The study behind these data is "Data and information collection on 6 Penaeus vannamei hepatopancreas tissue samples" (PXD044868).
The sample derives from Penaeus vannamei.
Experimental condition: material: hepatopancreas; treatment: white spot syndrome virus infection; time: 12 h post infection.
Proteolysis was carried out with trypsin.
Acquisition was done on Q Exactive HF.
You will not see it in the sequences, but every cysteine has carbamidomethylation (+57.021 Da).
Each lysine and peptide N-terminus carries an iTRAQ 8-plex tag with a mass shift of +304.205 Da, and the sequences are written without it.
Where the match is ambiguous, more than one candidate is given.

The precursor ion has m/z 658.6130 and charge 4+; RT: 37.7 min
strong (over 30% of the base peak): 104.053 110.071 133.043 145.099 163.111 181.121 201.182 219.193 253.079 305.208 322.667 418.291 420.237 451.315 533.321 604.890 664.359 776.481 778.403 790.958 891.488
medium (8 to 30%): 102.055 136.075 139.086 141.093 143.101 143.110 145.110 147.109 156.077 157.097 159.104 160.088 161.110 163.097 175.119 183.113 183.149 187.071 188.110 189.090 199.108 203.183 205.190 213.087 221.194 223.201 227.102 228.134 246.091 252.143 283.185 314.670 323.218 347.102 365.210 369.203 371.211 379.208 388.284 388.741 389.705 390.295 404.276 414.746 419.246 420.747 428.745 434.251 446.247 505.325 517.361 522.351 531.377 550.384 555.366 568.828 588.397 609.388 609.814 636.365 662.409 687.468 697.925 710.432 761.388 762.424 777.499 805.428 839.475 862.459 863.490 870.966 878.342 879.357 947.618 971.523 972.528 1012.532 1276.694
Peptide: DLMNLCGEADKPEVK
Estimated confidence: 0.99
Modifications: only the fixed ones | Theoretical neutral mass: 2630.4176 Da | Explained intensity: 37% | Protein: Dystonin (C7M84_001424, A0A423TTR8) | Protein positions: 2839-2853 | Species: Penaeus vannamei | Precursor neutral mass: 2630.423 Da | Stretches of unproven order: G7-E8, P12-E13
Peaks accounted for:
451.315 → y1
550.384 → y2
776.481 → y4
388.741 → y4++
604.890 → y5++
662.409 → y6++
697.925 → y7++
790.958 → y9++
870.966 → y10++
420.237 → b1
533.321 → b2
664.359 → b3
778.403 → b4
891.488 → b5
862.459 → y10-NH3++
761.388 → b4-NH3
505.325 → a2
636.365 → a3
863.490 → a5
347.102 → int. CGE
102.055 → imm E
104.053 → imm M
133.043 → imm C(cam)
305.208 → tag ion